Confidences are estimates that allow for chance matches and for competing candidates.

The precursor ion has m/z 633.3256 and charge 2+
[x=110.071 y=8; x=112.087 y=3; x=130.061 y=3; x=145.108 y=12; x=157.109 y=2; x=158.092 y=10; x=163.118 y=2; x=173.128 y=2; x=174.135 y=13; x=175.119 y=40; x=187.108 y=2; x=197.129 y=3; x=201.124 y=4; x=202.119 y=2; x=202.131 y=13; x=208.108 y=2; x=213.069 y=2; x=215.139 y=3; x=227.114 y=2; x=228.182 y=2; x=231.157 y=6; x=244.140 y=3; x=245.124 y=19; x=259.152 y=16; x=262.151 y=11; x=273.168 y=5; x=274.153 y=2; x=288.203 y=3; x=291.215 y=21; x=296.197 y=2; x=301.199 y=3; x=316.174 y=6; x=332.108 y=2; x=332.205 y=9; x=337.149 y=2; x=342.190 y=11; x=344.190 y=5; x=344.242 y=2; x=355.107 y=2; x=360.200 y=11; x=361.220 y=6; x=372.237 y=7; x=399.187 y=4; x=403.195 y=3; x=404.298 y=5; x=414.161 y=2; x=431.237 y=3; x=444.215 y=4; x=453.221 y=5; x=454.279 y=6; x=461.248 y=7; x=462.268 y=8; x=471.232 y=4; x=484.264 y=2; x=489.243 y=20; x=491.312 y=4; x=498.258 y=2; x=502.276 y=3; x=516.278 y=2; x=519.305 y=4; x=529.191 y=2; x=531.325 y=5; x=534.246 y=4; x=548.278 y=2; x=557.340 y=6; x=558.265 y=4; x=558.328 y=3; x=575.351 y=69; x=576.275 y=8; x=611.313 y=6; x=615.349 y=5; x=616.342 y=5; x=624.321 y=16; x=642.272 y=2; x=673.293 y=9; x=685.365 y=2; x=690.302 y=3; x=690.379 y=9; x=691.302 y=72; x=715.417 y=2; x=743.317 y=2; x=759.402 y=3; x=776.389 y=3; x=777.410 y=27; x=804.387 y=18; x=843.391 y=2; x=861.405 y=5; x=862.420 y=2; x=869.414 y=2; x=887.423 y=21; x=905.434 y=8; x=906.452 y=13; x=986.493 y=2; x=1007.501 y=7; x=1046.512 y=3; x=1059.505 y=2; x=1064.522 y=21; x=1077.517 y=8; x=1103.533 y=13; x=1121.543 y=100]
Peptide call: (+144.10)-GGTESDLTVSR - 0.99
Explained intensity: 65% | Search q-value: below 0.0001 | Protein: Sarcosine dehydrogenase, mitochondrial (Sardh, Q99LB7) | Protein positions: 616-626 | Taxon: Mus musculus | Observed mass: 1264.637 Da
Peak annotations: 112.087 = R-NH3 immonium | 145.108 = intact tag | 157.109 = y1-H2O | 158.092 = y1-NH3 | 173.128 = int TV-CO | 174.135 = a1 | 175.119 = y1 | 187.108 = int VS | 197.129 = int LT-H2O | 201.124 = int TV | 202.131 = b1 | 215.139 = int LT | 231.157 = a2 | 244.140 = y2-H2O | 245.124 = y2-NH3 | 259.152 = b2 | 262.151 = y2 | 332.108 = int ESD | 332.205 = a3 | 342.190 = b3-H2O | 344.190 = y3-NH3 | 360.200 = b3 | 361.220 = y3 | 461.248 = a4 | 462.268 = y4 | 471.232 = b4-H2O | 489.243 = b4 | 548.278 = a5 | 557.340 = y5-H2O | 558.265 = b5-H2O | 558.328 = y5-NH3 | 575.351 = y5 | 576.275 = b5 | 624.321 = precursor-H2O^2 | 673.293 = b6-H2O | 690.379 = y6 | 691.302 = b6 | 759.402 = y7-H2O | 776.389 = a7 | 777.410 = y7 | 804.387 = b7 | 887.423 = b8-H2O | 905.434 = b8 | 906.452 = y8 | 986.493 = b9-H2O | 1007.501 = y9 | 1046.512 = y10-H2O | 1064.522 = y10

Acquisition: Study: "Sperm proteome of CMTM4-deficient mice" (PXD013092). The sample was sourced from Mus musculus. The sample: material: sperm; itraq mix: Cmtm4 knockout and wild type. Peptides were produced with trypsin as the protease. Mass spectrometer used: Q Exactive.